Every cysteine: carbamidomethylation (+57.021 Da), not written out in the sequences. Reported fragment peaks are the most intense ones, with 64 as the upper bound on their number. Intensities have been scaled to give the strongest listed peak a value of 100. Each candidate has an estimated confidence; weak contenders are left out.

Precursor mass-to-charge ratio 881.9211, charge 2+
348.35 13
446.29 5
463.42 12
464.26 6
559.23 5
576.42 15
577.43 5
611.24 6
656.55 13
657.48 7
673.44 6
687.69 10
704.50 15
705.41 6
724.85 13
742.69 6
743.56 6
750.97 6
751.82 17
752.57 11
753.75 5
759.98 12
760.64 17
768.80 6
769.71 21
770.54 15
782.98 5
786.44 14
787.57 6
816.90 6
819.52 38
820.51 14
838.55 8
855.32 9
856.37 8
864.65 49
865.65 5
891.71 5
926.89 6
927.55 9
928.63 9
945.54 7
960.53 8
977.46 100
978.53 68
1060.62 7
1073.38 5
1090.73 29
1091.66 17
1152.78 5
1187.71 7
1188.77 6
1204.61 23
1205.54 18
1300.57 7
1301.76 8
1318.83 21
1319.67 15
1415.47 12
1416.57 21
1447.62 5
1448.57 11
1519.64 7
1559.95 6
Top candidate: MLAENNLSADQIDGSGK (weak, 50%); alternatively MLAENNLSADQLDGSGK (weak, 50%)
Annotated peaks (first sequence): 348.35 [y(4)], 446.29 [y(5)-NH3], 463.42 [y(5)], 559.23 [b(5)], 576.42 [y(6)], 577.43 [y(6) M+1], 656.55 [b(6)-NH3], 657.48 [b(6)-NH3 M+1], 673.44 [b(6)], 704.50 [y(7)], 705.41 [y(7) M+1], 759.98 [y(15)++], 786.44 [b(7)], 787.57 [b(7) M+1], 819.52 [y(8)], 820.51 [y(8) M+1], 927.55 [b(9)-NH3], 960.53 [y(10)-NH3], 977.46 [y(10)], 978.53 [y(10) M+1], 1090.73 [y(11)], 1091.66 [y(11) M+1], 1204.61 [y(12)], 1205.54 [y(12) M+1], 1301.76 [y(13)-NH3], 1318.83 [y(13)], 1319.67 [y(13) M+1], 1447.62 [y(14)], 1559.95 [b(15)]

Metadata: Sample details: material: root nodule bacteroids. Peptides were generated by digestion with trypsin. Recorded with CID fragmentation (instrument: LTQ Orbitrap). Expect fragment mass errors of up to 0.5 m/z.